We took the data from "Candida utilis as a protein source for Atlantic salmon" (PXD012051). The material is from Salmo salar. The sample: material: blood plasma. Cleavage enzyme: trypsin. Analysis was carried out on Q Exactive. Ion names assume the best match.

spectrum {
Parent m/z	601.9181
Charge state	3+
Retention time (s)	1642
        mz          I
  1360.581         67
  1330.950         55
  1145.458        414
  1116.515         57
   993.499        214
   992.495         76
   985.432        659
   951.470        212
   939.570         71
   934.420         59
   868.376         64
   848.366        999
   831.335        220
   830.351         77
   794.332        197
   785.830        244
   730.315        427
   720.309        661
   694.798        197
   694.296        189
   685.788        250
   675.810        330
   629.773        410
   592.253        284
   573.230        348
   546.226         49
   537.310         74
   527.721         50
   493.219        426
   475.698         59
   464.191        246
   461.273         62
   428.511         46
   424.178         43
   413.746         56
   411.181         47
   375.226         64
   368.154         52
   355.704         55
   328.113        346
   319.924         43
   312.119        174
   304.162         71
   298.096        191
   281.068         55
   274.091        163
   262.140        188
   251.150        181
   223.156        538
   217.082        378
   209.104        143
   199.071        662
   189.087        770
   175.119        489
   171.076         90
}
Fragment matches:
m/z 848.37: y(6)
m/z 189.09: a(2)
m/z 199.07: b(2)-H2O
m/z 720.31: y(5)
m/z 985.43: y(7)
m/z 175.12: y(1)
m/z 493.22: y(7)^2
m/z 1145.46: y(8)
m/z 629.77: y(9)^2
m/z 217.08: b(2)
m/z 573.23: y(8)^2
m/z 328.11: b(3)-H2O
m/z 592.25: y(4)
m/z 685.79: y(10)-NH3^2
m/z 464.19: y(3)
m/z 785.83: y(12)-NH3^2
m/z 831.34: y(6)-NH3
m/z 794.33: y(12)^2
m/z 694.80: y(10)^2 13C
m/z 298.10: internal C(cam)H
m/z 694.30: y(10)^2
m/z 830.35: y(6)-H2O
m/z 304.16: y(2)
m/z 411.18: internal LC(cam)H
Putative peptide: DTEAELC(cam)HQQQC(cam)ER - very high, 99%
Theoretical neutral mass: 1802.7312 Da
Share of listed intensity explained: 70%
Backbone bonds with an ion: 11 of 13
From protein: A disintegrin and metalloproteinase with thrombospondin motifs 13 (adamts13, A0A1S3NJZ7)
Protein's organism: Salmo salar
Measured neutral mass: 1802.732 Da
Residues the ladder does not order: D1-T2, E3-A4